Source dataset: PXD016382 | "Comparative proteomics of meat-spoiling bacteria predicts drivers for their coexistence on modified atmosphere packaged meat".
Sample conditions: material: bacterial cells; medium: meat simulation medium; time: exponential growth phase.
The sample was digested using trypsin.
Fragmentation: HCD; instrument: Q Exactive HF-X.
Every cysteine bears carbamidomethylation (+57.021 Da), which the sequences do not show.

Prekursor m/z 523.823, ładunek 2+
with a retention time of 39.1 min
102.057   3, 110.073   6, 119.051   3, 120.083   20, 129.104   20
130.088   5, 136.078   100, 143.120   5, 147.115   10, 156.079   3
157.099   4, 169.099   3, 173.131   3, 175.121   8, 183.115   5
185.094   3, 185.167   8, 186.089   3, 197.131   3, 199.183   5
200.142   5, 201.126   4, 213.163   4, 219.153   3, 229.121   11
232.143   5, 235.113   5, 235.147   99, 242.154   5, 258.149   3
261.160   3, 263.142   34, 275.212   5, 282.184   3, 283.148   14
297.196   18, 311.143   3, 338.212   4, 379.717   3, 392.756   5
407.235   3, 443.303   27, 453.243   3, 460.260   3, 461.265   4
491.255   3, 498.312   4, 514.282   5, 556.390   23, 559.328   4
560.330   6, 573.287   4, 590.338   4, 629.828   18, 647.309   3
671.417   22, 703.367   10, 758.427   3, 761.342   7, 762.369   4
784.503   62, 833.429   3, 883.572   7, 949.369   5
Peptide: YVIDLPAKK [very high]
Bonds covered: 7 of 8 | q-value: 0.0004 | Protein: Pyrimidine-nucleoside phosphorylase (RAK27_09365, A0AAW9JZE4) | Neutral mass: 1045.631 Da
Matched peaks: 147.12 = y1, 275.21 = y2, 443.30 = y4, 556.39 = y5, 671.42 = y6, 784.50 = y7, 392.76 = y7++, 883.57 = y8, 263.14 = b2, 491.26 = b4, 129.10 = y1-H2O, 130.09 = y1-NH3, 235.15 = a2, 169.10 = internal-PA, 185.17 = internal-VI-CO, 200.14 = internal-AK, 201.13 = internal-ID-CO, 213.16 = internal-VI, 229.12 = internal-ID, 282.18 = internal-LPA, 297.20 = internal-PAK, 136.08 = imm Y